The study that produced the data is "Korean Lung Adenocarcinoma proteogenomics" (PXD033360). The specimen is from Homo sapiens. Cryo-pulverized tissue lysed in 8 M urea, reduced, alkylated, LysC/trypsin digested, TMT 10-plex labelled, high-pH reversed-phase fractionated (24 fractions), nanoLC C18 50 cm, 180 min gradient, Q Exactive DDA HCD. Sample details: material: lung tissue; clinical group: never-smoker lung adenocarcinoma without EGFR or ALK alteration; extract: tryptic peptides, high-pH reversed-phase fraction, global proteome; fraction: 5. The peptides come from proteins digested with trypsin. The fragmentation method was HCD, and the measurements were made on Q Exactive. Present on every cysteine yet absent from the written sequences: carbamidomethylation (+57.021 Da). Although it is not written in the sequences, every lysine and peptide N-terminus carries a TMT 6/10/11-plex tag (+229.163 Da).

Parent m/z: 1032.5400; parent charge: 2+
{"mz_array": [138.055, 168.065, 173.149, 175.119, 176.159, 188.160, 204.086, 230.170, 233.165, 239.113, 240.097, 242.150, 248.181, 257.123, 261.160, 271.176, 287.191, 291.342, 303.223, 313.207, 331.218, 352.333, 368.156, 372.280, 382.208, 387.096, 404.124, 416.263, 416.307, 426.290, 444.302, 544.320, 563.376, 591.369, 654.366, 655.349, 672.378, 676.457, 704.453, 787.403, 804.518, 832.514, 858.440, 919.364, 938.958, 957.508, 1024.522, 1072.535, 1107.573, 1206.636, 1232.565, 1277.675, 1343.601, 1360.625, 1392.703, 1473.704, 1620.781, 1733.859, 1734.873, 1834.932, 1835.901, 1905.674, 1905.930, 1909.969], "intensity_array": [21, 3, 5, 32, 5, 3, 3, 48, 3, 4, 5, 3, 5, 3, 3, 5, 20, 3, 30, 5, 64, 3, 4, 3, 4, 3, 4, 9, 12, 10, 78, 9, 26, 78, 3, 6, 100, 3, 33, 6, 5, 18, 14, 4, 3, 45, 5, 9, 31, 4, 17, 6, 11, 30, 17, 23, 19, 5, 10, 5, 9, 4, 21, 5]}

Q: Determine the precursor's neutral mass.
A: 2063.065 Da, obtained as 2 × (m/z − 1.00728).

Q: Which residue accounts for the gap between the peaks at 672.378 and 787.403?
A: Between the peaks lies a gap of 115.025, matching aspartate (D), for which the residue mass is 115.027.

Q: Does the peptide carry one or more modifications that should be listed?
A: No modifications to list.

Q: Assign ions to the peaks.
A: 175.12 y1 +R, 416.26 y3 +QL, 544.32 y4 +Q, 672.38 y5 +Q, 787.40 y6 +D, 858.44 y7 +A, 957.51 y8 +V, 1072.54 y9 +D, 1232.57 y10 +C, 1360.63 y11 +Q, 1473.70 y12 +I, 1620.78 y13 +F, 1733.86 y14 +L, 331.22 b1 +T, 444.30 b2 +L, 591.37 b3 +F, 704.45 b4 +I, 832.51 b5 +Q, 1107.57 b7 +CD, 1206.64 b8 +V, 1277.68 b9 +A, 1392.70 b10 +D, 271.18 y2-NH3, 655.35 y5-NH3, 1343.60 y11-NH3, 426.29 b2-H2O, 303.22 a1, 416.31 a2, 563.38 a3, 676.46 a4, 804.52 a5, 233.17 internal LF-CO, 242.15 internal IQ, 257.12 internal QQ, 261.16 internal LF, 404.12 internal QCD, 230.17 whole tag, 1734.87 y14 M+1

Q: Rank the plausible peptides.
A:
  TLFIQCDVADQQQLR, 0.99

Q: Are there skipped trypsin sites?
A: No.

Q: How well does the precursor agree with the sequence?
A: Theoretical m/z = 1032.5409, thus error = -0.9 ppm.